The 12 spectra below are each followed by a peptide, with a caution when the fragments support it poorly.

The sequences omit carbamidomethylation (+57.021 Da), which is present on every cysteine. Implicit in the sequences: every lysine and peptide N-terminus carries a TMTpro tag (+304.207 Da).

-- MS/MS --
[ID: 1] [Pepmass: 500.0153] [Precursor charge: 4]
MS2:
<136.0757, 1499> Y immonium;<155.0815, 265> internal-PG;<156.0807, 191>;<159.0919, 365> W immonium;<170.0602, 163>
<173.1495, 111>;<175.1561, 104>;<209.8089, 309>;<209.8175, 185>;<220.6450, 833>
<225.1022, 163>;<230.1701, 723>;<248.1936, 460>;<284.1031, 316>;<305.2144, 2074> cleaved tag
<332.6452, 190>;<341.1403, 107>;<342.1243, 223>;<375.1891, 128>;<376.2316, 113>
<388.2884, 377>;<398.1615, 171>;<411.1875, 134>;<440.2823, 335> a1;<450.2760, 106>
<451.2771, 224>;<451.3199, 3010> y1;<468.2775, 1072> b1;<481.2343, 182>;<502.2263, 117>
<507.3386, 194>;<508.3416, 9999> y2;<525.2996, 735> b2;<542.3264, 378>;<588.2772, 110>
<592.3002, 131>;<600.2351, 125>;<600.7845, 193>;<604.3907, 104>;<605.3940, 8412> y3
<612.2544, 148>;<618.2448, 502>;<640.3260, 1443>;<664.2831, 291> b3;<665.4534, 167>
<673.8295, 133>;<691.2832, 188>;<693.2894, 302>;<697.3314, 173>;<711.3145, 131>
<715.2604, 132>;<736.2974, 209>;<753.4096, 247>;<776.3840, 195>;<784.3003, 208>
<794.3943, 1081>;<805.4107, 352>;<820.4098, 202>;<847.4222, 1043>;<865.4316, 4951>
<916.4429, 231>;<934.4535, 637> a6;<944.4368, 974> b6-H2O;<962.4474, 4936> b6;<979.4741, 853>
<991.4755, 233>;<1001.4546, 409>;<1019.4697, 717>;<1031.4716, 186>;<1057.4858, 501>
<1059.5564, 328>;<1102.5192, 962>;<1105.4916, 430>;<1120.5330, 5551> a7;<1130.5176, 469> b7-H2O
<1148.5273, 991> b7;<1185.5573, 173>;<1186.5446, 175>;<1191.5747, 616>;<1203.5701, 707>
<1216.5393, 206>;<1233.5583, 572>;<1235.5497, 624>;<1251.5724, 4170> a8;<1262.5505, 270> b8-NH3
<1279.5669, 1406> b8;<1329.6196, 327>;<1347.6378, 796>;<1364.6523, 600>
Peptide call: YGDLANWMIPGK + an aluminium ion in place of three protons (+23.958 Da) (site open)
Confidence in the match: 90%

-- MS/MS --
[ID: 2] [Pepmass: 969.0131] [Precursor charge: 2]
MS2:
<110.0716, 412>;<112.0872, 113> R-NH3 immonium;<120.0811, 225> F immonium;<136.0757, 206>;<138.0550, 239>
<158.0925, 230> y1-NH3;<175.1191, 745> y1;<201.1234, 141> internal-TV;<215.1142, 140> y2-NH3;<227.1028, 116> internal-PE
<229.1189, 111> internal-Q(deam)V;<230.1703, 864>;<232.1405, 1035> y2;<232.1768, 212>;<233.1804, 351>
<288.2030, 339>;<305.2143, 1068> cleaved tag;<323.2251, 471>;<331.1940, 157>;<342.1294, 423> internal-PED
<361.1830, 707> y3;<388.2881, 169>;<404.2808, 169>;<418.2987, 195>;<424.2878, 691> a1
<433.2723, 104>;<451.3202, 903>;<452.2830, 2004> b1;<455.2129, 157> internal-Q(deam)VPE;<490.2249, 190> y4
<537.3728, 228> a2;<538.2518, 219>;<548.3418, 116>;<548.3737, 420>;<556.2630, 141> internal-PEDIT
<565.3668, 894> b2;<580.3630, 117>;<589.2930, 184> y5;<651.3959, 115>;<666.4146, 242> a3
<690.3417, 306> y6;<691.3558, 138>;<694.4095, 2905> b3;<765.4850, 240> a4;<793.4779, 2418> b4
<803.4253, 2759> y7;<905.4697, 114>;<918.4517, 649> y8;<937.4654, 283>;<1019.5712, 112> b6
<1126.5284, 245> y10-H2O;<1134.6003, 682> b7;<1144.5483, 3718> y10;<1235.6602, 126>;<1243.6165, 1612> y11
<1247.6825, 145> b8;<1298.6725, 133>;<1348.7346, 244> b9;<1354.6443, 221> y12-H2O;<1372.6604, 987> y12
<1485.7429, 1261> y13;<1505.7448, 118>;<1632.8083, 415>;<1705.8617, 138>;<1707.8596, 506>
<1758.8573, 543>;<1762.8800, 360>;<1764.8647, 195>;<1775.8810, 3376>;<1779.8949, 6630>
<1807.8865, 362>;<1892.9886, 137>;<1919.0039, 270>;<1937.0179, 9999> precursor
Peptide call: FLQ(deam)VPEDITVEEGR
Confidence in the match: 99%

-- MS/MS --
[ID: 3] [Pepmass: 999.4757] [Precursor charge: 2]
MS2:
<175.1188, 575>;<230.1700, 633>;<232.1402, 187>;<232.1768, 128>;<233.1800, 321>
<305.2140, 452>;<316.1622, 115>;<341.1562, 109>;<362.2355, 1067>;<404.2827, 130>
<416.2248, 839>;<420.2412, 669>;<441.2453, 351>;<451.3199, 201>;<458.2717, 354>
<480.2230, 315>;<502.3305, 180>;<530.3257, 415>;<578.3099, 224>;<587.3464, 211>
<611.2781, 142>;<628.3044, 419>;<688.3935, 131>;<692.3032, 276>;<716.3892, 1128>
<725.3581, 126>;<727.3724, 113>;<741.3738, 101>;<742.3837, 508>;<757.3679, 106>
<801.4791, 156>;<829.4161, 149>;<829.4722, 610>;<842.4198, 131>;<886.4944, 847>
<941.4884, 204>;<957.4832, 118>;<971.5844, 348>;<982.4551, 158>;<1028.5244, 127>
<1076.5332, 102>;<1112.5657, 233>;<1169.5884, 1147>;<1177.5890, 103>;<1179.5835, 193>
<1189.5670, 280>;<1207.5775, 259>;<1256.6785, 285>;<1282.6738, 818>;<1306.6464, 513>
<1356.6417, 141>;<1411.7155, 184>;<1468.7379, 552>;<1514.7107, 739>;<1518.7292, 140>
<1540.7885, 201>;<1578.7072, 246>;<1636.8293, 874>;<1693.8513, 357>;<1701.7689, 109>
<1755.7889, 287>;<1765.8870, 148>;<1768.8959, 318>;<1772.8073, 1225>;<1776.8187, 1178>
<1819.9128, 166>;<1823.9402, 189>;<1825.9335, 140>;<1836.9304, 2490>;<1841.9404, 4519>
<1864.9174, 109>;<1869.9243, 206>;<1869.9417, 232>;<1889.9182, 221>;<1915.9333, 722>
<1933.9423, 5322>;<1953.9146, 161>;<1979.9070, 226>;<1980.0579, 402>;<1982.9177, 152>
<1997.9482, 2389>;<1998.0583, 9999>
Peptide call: unassigned

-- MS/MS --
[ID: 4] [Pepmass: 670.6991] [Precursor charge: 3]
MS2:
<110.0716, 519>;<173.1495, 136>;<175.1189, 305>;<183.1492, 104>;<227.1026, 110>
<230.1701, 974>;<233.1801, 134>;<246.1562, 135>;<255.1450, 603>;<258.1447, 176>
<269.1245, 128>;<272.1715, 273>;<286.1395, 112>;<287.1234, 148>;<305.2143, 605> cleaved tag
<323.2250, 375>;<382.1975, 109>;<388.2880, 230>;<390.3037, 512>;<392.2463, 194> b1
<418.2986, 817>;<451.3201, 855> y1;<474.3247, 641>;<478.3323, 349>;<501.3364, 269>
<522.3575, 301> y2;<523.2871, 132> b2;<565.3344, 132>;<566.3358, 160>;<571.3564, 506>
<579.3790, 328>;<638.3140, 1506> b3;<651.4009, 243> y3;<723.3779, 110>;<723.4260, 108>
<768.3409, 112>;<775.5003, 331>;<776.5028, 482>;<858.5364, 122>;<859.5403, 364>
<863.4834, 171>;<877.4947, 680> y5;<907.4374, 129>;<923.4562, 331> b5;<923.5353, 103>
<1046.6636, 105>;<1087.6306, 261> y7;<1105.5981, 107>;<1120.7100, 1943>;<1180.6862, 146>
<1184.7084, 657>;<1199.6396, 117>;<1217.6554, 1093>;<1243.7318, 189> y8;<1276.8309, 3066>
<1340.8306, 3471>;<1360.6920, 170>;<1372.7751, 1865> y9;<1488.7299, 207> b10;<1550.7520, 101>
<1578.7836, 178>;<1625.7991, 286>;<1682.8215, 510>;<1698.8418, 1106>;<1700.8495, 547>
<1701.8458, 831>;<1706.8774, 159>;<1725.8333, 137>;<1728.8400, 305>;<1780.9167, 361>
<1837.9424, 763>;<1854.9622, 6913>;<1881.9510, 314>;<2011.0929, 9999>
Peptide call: SMDERPLPEEAK
Confidence in the match: 90%

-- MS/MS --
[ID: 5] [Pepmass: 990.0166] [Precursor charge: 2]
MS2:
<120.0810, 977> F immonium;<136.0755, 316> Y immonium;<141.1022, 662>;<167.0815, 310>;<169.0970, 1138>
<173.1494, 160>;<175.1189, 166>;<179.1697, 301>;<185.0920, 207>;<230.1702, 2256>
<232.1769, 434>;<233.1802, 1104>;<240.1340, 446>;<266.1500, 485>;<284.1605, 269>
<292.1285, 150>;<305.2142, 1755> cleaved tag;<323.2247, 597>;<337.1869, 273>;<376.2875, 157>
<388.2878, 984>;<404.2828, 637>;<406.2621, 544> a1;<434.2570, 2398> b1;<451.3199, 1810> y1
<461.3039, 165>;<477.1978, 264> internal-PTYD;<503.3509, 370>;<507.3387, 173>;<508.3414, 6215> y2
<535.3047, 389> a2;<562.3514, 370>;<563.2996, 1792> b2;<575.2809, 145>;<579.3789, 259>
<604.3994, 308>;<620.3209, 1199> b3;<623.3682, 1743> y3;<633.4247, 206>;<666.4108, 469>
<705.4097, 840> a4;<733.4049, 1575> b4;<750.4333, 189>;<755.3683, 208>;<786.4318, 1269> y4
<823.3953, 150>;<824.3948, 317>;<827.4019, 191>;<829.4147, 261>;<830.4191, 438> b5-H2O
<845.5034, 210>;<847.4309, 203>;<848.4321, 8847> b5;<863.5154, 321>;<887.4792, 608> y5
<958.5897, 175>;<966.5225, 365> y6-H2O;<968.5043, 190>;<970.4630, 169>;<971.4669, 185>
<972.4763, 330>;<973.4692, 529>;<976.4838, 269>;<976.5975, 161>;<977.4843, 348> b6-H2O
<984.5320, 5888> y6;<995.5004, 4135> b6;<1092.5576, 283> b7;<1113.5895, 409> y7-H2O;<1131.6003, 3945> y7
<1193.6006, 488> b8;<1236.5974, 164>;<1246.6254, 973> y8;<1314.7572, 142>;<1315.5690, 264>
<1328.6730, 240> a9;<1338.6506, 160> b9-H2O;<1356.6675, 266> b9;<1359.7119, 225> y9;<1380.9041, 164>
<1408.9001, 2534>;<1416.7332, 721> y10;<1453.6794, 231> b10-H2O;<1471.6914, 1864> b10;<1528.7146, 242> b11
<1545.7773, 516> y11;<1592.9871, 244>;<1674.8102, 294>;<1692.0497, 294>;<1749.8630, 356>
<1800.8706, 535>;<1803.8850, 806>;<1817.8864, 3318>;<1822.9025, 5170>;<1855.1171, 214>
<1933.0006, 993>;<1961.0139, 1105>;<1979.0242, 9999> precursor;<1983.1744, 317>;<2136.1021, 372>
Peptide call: EEGLDFPTYDGK
Confidence in the match: 99%

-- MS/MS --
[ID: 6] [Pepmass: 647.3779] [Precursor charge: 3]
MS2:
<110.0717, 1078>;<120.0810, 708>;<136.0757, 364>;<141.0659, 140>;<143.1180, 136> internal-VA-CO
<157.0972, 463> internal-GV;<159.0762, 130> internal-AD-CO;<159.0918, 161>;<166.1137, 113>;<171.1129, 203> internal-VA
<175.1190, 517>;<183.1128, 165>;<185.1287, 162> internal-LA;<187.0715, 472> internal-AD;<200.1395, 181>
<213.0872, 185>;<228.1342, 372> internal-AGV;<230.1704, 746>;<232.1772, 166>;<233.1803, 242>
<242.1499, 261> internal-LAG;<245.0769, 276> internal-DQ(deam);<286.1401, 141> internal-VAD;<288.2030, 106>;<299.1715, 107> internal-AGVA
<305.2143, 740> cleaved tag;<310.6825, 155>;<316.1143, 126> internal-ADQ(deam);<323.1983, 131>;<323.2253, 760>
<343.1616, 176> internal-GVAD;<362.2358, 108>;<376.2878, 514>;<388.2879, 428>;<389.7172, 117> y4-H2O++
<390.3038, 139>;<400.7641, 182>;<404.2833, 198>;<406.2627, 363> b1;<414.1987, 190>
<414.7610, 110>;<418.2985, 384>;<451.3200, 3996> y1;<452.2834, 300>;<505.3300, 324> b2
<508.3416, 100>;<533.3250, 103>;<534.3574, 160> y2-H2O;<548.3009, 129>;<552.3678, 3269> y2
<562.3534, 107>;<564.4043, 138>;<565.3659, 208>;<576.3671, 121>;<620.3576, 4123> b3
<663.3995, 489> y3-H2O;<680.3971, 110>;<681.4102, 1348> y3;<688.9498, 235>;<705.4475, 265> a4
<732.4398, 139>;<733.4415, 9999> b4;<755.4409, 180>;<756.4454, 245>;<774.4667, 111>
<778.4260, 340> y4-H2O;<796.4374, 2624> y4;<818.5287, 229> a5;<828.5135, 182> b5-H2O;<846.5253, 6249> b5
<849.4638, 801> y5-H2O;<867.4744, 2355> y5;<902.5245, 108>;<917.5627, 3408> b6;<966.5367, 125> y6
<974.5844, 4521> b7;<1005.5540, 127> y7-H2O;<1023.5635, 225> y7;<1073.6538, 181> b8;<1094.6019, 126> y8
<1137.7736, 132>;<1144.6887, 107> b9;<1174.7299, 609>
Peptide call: TVDLLAGVADQ(deam)TK
Confidence in the match: 99%

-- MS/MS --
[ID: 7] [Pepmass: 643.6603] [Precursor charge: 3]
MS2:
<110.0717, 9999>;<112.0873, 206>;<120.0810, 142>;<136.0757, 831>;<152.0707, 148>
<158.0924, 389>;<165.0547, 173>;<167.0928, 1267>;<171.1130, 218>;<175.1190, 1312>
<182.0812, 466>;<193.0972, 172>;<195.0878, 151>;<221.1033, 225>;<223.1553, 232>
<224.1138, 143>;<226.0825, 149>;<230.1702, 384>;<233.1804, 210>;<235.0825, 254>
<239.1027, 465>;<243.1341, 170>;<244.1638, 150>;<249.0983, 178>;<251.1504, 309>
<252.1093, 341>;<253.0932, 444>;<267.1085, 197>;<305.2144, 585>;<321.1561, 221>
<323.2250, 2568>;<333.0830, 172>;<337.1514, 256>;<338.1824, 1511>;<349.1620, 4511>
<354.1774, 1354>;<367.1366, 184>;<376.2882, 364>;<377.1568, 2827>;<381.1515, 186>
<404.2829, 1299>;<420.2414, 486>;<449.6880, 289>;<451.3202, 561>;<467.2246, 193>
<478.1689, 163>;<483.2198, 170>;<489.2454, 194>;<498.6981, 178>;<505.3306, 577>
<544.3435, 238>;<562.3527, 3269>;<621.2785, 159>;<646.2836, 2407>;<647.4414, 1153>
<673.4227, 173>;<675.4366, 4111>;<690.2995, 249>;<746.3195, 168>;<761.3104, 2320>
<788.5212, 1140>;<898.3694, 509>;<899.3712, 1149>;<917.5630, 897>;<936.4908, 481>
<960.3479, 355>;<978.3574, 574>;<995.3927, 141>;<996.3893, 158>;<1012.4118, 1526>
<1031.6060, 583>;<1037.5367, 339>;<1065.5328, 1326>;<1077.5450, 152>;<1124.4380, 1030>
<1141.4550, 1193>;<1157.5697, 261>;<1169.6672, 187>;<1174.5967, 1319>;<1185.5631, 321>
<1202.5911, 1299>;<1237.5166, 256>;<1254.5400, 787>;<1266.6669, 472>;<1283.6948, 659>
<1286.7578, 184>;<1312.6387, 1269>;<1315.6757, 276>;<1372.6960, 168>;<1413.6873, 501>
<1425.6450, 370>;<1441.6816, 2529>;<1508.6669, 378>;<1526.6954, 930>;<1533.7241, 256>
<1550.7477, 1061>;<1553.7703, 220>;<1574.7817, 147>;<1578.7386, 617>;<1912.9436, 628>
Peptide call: unknown

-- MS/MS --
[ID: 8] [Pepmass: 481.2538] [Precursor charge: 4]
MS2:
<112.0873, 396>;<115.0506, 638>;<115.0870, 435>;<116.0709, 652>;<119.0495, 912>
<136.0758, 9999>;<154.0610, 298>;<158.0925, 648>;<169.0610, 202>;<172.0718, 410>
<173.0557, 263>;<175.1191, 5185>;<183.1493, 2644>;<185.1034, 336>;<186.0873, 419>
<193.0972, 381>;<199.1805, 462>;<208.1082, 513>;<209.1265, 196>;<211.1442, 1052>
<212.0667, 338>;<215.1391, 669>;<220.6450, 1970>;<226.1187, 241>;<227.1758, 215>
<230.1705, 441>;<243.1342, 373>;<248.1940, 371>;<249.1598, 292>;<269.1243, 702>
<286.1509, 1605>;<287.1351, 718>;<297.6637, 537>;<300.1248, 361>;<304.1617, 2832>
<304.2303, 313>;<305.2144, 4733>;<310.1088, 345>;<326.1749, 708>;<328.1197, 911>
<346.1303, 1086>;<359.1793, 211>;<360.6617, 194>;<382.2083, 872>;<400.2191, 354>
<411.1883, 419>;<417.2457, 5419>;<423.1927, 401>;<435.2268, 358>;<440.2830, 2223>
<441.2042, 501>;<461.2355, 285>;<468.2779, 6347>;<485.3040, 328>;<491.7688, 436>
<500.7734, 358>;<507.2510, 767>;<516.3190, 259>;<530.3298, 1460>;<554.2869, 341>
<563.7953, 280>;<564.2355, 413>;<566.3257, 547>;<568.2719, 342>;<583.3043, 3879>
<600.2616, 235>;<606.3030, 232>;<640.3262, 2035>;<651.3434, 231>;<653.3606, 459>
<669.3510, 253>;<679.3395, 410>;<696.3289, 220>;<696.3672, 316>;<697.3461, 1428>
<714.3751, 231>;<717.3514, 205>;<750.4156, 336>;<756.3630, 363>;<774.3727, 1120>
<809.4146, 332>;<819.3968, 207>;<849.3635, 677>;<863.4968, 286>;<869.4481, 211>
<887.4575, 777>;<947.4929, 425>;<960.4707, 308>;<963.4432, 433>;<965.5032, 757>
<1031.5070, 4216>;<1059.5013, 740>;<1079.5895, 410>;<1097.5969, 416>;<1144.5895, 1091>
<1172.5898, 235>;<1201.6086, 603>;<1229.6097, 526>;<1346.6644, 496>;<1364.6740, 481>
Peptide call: unidentified

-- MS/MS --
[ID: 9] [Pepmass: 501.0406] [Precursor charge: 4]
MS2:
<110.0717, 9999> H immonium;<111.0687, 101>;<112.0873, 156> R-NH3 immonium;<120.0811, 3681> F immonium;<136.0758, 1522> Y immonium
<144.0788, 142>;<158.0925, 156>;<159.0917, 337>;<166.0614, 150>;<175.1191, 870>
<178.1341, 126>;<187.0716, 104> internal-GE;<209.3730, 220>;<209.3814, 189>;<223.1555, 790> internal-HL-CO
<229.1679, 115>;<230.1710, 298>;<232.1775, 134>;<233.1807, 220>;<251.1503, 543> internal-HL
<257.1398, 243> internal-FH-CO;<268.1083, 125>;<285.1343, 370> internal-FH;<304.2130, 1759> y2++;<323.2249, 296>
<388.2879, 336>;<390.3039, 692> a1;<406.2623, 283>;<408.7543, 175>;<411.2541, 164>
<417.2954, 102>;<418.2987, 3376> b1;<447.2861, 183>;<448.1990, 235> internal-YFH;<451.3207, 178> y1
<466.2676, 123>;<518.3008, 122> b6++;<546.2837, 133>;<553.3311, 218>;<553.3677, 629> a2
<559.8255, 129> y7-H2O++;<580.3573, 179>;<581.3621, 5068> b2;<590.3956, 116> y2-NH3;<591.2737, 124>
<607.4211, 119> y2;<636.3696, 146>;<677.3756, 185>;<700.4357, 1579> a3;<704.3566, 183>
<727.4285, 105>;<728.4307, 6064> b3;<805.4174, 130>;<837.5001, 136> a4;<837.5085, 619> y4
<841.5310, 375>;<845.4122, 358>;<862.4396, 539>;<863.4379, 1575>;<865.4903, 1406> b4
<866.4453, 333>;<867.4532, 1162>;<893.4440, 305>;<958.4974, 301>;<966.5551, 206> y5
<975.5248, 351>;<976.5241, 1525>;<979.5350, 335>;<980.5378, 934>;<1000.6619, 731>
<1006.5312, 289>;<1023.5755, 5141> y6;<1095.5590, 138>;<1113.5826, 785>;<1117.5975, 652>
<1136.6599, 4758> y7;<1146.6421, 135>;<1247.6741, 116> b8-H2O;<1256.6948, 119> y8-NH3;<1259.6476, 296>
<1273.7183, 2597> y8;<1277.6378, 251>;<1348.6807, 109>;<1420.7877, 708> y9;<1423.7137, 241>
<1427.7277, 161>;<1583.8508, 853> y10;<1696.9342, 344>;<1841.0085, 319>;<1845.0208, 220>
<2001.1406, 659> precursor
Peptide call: LYFHLGETERK
Confidence in the match: 99%

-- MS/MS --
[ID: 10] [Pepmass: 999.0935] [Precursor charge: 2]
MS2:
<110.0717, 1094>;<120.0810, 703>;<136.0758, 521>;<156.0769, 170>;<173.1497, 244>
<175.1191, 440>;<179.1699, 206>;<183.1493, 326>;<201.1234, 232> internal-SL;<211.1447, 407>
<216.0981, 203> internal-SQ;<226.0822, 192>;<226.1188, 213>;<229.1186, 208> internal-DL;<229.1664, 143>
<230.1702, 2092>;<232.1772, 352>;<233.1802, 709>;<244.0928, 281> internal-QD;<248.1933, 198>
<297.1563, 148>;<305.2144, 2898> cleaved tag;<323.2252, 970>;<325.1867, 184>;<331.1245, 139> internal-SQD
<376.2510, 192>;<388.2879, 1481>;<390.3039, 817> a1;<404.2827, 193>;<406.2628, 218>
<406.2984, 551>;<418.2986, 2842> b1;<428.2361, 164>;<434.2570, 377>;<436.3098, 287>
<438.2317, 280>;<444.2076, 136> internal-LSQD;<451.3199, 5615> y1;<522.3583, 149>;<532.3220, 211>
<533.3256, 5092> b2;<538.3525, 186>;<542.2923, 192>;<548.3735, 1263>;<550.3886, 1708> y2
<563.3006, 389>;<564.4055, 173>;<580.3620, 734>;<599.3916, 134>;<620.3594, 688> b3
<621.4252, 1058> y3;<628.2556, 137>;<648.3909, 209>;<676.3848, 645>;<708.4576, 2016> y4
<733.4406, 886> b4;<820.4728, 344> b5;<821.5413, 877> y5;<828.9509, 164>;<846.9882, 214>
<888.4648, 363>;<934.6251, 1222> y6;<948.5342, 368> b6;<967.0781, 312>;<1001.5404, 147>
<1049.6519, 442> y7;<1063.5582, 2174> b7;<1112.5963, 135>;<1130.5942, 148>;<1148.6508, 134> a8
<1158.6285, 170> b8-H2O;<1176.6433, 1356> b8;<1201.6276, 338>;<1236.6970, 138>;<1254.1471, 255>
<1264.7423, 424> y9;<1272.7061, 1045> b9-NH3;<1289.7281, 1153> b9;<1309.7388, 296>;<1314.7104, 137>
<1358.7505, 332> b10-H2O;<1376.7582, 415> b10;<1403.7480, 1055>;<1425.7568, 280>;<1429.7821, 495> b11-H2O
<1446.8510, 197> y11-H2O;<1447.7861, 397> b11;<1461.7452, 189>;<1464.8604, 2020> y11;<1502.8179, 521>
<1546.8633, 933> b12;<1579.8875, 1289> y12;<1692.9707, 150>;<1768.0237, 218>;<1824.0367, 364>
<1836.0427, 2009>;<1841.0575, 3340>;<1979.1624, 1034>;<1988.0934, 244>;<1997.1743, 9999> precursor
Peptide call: LN(deam)SLSQDLLSAVK
Confidence in the match: 99%

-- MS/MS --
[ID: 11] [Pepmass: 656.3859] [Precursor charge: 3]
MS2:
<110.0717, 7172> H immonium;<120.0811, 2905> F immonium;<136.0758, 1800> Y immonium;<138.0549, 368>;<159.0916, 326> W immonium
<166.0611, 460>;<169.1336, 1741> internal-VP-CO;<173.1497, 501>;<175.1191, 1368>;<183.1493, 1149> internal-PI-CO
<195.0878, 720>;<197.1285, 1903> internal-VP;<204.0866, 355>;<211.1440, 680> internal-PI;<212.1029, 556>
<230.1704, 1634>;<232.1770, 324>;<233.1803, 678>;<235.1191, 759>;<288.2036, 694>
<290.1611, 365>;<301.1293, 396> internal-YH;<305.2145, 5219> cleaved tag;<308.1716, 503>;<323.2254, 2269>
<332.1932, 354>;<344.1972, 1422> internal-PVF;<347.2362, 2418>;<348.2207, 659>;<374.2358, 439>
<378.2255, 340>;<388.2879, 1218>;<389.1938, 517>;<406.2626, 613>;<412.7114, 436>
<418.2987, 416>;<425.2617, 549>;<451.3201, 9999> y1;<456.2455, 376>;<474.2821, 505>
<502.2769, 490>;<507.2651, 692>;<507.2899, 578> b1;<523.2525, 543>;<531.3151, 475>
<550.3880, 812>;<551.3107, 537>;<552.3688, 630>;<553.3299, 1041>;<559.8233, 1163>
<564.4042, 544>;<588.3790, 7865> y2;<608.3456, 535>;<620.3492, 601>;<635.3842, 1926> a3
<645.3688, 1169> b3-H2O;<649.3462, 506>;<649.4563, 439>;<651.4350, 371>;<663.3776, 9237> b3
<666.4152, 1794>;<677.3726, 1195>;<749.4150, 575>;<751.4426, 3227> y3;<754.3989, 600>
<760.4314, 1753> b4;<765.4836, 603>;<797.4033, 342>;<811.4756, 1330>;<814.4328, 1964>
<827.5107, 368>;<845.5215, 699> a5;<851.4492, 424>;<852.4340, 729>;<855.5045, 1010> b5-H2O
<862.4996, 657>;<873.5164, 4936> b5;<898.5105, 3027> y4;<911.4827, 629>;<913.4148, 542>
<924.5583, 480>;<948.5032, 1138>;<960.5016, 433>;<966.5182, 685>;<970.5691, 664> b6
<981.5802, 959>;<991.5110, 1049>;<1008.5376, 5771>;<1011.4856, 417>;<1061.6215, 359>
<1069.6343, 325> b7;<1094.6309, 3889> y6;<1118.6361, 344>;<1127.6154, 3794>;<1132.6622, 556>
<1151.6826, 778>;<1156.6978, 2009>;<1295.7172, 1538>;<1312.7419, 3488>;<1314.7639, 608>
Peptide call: W(ox)GVPIPVFYHK
Confidence in the match: 90%

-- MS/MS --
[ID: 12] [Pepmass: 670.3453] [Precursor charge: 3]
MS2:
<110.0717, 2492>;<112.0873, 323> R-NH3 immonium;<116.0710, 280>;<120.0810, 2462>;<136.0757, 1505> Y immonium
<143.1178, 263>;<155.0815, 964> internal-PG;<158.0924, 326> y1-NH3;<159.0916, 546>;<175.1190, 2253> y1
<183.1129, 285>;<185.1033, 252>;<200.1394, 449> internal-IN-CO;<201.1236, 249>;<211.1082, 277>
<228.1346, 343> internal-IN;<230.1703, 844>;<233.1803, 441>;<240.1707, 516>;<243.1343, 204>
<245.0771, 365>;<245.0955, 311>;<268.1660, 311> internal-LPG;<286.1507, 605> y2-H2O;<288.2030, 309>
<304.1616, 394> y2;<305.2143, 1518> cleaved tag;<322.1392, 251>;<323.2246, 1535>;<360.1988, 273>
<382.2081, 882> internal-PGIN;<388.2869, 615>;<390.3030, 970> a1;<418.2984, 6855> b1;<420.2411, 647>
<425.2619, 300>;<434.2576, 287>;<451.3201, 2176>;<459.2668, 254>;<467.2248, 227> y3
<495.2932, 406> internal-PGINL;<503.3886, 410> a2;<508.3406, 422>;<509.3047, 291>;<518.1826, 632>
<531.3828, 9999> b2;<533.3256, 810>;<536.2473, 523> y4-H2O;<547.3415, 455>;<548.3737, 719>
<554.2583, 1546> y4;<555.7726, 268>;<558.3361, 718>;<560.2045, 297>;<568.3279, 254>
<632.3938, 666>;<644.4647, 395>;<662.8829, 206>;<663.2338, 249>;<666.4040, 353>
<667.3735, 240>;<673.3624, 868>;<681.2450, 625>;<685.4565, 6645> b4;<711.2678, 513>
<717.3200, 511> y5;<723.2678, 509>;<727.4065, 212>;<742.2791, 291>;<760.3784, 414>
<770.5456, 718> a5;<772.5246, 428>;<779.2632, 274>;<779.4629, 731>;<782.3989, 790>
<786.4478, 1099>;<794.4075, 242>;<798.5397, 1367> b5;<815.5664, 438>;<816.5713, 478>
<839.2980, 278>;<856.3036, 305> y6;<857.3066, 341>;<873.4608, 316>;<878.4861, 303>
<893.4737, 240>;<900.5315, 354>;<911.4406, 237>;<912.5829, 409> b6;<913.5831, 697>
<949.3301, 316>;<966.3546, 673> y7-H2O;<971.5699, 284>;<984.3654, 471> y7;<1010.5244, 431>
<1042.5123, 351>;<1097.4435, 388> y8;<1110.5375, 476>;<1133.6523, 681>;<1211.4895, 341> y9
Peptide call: LLPGINLQDYSYER and an aluminium ion in place of three protons (+23.958 Da), position not fixed by the fragments
Confidence in the match: 90%

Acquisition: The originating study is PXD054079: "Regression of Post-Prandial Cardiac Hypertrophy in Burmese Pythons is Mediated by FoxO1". Organism of origin: Python bivittatus. Digestion of the proteins employed trypsin. The data come from Q Exactive HF-X. Fragment m/z values are singly charged equivalents where a charge could be assigned, and as recorded otherwise.